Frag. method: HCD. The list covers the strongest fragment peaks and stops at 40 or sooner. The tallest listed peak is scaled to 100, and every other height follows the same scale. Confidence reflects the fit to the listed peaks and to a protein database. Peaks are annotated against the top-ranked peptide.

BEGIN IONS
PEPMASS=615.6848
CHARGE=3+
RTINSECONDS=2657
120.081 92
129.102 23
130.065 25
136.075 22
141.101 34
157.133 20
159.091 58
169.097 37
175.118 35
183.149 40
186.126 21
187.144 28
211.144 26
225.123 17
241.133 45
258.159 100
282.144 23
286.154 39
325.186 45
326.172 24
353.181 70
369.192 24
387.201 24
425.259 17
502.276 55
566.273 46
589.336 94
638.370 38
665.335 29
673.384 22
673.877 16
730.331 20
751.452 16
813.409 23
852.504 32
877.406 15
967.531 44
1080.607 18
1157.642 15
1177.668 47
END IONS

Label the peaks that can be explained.
175.118 y1 +R, 425.259 y3 +HL, 638.370 y5 +NV, 751.452 y6 +I, 852.504 y7 +T, 967.531 y8 +D, 1080.607 y9 +L, 1177.668 y10 +P, 589.336 y10^2, 673.384 y12^2 +PA, 286.154 b2 +WV, 387.201 b3 +T, 369.192 b3-H2O, 258.159 a2, 141.101 internal PA-CO, 169.097 internal PA, 183.149 internal LP-CO, 211.144 internal LP, 326.172 internal PLD, 159.091 imm. W

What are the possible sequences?
WVTLPAPLDTINVHLR
Estimated confidence: almost certain, 99%

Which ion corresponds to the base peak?
Assignment for m/z 258.159: a2, i.e. the first 2 residues (WV), charge 1+, minus CO.